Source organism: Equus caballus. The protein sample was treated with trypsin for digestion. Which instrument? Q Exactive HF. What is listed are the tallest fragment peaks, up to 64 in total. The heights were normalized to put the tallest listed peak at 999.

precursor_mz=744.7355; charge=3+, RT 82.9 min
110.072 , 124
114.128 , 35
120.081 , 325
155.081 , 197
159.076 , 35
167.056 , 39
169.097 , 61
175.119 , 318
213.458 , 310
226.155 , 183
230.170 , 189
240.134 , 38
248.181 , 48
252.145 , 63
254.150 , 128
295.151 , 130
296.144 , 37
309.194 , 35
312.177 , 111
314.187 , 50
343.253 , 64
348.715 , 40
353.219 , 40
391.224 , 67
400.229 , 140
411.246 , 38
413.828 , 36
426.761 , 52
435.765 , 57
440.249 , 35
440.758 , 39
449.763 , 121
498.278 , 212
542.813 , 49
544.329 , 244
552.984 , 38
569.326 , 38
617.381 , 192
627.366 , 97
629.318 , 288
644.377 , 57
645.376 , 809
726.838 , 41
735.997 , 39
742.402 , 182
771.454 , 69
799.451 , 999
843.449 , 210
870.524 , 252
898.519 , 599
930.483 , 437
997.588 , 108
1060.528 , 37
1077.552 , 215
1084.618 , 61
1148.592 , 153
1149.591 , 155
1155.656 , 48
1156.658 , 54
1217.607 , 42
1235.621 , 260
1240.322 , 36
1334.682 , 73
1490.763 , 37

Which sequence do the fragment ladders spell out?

Taking the precursor at m/z 744.7355 with its charge of 3+, we get a neutral mass of 2231.185 Da.

The y ladder begins at 19.018 (water plus a proton) and is read from the C-terminus:
y1 175.119: +156.101 = R
y2 312.177: +137.058 = H
y3 411.246: +99.069 = V
y4 498.278: +87.032 = S
y5 629.318: +131.040 = M
y7 843.449: +214.131 = tentatively L/I + T, order unknown
y8 930.483: +87.034 = S
y9 1077.552: +147.069 = F
y10 1148.592: +71.040 = A
y11 1235.621: +87.029 = S
y12 1334.682: +99.061 = V
Spacing between the final y ion and MH+: 897.51 = a gap of unknown composition

Series: b; read from: N-terminus; start: a proton (1.007):
b1 343.253: +342.246 = L/I with the terminal +229.16
b3 544.329: +201.076 = tentatively N + S, order unknown
b4 645.376: +101.047 = T
b6 799.451: +154.075 = tentatively G + P, order unknown
b7 898.519: +99.068 = V
b8 997.588: +99.069 = V
b9 1084.618: +87.030 = S
b10 1155.656: +71.038 = A

That gives (+229.16)-L[201.076 Da]T[154.075 Da]VVSAFS[214.131 Da]MSVHR; these steps do not settle the rest. Leu and Ile weigh the same, so both are written L.

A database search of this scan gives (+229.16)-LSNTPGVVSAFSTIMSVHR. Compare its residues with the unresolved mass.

SN accounts for the 201.076 gap (calc. 201.075).
PG accounts for the 154.075 gap (calc. 154.074).
TI accounts for the 214.131 gap (calc. 214.132).
Its calculated mass is 2231.194 Da, and the precursor gives 2231.185.

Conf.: very high
Ions assigned: [(175.119, "y(1)"), (312.177, "y(2)"), (411.246, "y(3)"), (498.278, "y(4)"), (629.318, "y(5)"), (843.449, "y(7)"), (930.483, "y(8)"), (1077.552, "y(9)"), (1148.592, "y(10)"), (1235.621, "y(11)"), (1334.682, "y(12)"), (343.253, "b(1)"), (544.329, "b(3)"), (645.376, "b(4)"), (799.451, "b(6)"), (898.519, "b(7)"), (997.588, "b(8)"), (1084.618, "b(9)"), (1155.656, "b(10)"), (295.151, "y(2)-NH3"), (1060.528, "y(9)-NH3"), (1217.607, "y(11)-H2O"), (627.366, "b(4)-H2O"), (617.381, "a(4)"), (771.454, "a(6)"), (870.524, "a(7)"), (155.081, "int PG"), (159.076, "int SA"), (254.150, "int PGV"), (353.219, "int PGVV"), (440.249, "int PGVVS"), (110.072, "immonium H"), (120.081, "immonium F"), (230.170, "cleaved tag"), (1149.591, "y(10) isotope"), (1156.658, "b(10) isotope")]